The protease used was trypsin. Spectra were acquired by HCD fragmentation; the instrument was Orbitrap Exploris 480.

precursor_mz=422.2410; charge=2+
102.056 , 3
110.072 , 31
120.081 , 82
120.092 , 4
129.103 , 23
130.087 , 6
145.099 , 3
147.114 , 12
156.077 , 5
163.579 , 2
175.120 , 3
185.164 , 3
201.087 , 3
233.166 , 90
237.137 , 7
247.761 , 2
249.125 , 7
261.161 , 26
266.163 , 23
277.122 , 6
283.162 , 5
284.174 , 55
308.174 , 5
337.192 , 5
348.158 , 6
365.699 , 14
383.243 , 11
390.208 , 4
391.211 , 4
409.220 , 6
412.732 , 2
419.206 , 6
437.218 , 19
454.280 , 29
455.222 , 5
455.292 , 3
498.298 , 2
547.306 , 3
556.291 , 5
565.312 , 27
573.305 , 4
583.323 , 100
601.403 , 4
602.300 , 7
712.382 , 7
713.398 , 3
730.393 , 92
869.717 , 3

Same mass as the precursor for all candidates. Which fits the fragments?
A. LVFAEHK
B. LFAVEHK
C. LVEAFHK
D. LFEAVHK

(D)

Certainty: confident
Ion assignments: 102.056 = imm. E, 110.072 = imm. H, 120.081 = imm. F, 129.103 = y1-H2O, 130.087 = y1-NH3, 147.114 = y1, 201.087 = int(EA), 233.166 = a2, 237.137 = int(VH), 249.125 = int(FE-CO), 261.161 = b2, 266.163 = y2-H2O, 277.122 = int(FE), 283.162 = y5-H2O++, 284.174 = y2, 308.174 = int(AVH), 348.158 = int(FEA), 365.699 = y6++, 383.243 = y3, 390.208 = b3, 437.218 = int(EAVH), 454.280 = y4, 565.312 = y5-H2O, 583.323 = y5, 712.382 = y6-H2O, 730.393 = y6